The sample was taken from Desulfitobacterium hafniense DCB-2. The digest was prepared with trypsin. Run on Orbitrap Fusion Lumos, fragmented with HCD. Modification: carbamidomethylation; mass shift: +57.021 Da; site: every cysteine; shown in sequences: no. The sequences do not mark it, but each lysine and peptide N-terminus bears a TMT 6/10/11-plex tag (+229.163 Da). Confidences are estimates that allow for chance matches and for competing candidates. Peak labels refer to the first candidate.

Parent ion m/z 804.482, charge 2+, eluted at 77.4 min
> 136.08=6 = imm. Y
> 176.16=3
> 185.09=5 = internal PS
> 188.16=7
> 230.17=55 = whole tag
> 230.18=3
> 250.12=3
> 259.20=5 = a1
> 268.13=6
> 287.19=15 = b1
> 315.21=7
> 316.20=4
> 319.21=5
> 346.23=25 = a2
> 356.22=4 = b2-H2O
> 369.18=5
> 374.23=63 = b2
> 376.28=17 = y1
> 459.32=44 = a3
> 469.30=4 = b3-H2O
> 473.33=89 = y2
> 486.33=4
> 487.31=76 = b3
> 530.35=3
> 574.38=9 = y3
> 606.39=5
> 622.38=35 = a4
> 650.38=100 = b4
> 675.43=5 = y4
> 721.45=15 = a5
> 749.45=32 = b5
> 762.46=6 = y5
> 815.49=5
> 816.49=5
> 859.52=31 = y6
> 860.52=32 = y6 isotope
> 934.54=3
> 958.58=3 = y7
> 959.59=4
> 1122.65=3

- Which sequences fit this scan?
  GSIYVPSTTPK
ID confidence: 99%

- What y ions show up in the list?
  y1, y2, y3, y4, y5, y6 and y7.

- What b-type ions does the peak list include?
  b1, b2, b3, b4 and b5.

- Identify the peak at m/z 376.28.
  m/z 376.28 is labelled y1, which refers to the last residue (K), charge 1+.

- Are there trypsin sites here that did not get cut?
  No missed sites.